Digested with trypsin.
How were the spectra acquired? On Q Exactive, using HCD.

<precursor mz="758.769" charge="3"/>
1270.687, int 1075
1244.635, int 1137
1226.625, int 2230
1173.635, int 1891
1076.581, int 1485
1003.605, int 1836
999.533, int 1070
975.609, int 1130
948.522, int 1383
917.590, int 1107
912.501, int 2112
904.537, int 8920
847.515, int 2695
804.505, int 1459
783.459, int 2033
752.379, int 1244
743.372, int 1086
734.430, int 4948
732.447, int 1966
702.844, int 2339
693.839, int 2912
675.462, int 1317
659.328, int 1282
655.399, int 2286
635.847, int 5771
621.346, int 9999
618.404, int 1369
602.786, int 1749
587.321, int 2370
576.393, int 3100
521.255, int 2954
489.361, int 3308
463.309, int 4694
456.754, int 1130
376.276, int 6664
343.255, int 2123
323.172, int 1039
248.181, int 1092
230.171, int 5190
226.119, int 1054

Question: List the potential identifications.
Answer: (tmt)-PQSIQESTGSIIEVLSK(tmt)
Probability correct: 99%
Not ruled out: none found

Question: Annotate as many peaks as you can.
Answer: intact tag (230.17), y1 (376.28), y2 (463.31), y3 (576.39), b4 (655.40), y4 (675.46), b5 (783.46), y5 (804.51), b6 (912.50), y6 (917.59), b7 (999.53), b10-H2O (1226.63), b10 (1244.64)
Probable co-eluting peptide: (tmt)-LYDILGVPPGASENELK(tmt), 3+, precursor 758.43. Ions: y2 (489.36), y3 (618.40), b3 (621.35), y4 (732.45), b4 (734.43), b5 (847.52), b6 (904.54), y6 (948.52), b7 (1003.61), y8 (1076.58), y9 (1173.64), y10 (1270.69)